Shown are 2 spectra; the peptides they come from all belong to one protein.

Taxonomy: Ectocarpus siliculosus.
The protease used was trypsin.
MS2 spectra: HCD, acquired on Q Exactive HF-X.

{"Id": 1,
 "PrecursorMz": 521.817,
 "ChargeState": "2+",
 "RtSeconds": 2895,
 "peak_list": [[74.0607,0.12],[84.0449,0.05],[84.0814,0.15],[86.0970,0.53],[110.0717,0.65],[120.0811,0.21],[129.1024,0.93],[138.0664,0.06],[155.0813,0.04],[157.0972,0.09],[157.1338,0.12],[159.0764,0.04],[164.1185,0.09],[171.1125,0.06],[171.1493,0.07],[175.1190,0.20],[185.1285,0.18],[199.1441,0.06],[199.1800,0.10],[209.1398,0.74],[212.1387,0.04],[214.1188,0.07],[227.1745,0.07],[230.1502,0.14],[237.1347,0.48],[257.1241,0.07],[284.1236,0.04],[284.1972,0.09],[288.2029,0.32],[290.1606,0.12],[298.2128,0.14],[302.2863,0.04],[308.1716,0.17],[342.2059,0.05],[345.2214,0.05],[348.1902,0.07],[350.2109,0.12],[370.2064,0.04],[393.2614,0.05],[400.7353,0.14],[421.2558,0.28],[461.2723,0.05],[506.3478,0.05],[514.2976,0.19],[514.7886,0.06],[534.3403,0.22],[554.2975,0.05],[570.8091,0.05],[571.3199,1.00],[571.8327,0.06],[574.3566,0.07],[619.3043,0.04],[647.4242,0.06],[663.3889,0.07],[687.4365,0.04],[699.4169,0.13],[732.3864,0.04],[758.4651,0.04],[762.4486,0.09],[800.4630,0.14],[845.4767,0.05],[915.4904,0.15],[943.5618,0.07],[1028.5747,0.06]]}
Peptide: VGGAAILLSNK
Match confidence: near certain
Alternatives: none close
Peak assignments:
immonium K-NH3 84.0814
immonium L/I 86.0970
a2 129.1024
b2 157.0972
b3 214.1188
y3 348.1902
y4 461.2723
y5 574.3566
y6 687.4365
y7 758.4651
y10 943.5618

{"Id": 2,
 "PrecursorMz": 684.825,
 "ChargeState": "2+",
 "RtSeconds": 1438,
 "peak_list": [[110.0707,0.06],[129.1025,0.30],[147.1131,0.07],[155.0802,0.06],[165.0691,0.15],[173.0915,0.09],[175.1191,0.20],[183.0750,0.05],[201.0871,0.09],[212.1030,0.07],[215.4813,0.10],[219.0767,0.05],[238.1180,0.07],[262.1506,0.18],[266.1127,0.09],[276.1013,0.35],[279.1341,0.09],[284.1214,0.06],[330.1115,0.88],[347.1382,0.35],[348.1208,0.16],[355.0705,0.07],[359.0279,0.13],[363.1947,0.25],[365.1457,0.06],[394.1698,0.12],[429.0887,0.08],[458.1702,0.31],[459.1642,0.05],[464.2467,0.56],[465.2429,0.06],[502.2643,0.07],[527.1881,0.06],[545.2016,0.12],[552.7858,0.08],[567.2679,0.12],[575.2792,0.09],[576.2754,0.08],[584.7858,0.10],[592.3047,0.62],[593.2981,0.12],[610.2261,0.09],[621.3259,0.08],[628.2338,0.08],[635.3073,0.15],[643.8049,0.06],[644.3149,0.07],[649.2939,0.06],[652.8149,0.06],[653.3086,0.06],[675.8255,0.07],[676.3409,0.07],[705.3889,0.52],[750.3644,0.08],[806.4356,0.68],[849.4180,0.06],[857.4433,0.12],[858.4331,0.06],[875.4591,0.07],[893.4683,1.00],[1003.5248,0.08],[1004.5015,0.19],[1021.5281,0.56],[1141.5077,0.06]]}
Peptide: EAM[+15.9949]QSTLQTTSR
Match confidence: near certain
Alternatives: none close
Peak assignments:
a2 173.0915
y1 175.1191
b2-H2O 183.0750
b2 201.0871
y2 262.1506
int. M[+15.9949]Q 276.1013
b3-CH4SO 284.1214
b3-H2O 330.1115
int. AM[+15.9949]Q 347.1382
b3 348.1208
y3 363.1947
b4-H2O 458.1702
y4 464.2467
y9-H2O 2+ 502.2643
b5-H2O 545.2016
y10-CH4SO 2+ 552.7858
y5-NH3 575.2792
y10-NH3 2+ 576.2754
y10 2+ 584.7858
y5 592.3047
precursor-H2O 2+ 675.8255
y6 705.3889
y7 806.4356
y8-H2O 875.4591
y8 893.4683
y9-H2O 1003.5248
y9-NH3 1004.5015
y9 1021.5281

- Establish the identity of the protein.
  3-ketoacyl-CoA synthase (FAE, D8LTR7).

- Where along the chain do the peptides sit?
  EAMQSTLQTTSR (94-105), VGGAAILLSNK (292-302).

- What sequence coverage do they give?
  5% coverage, from 23 of 510 residues.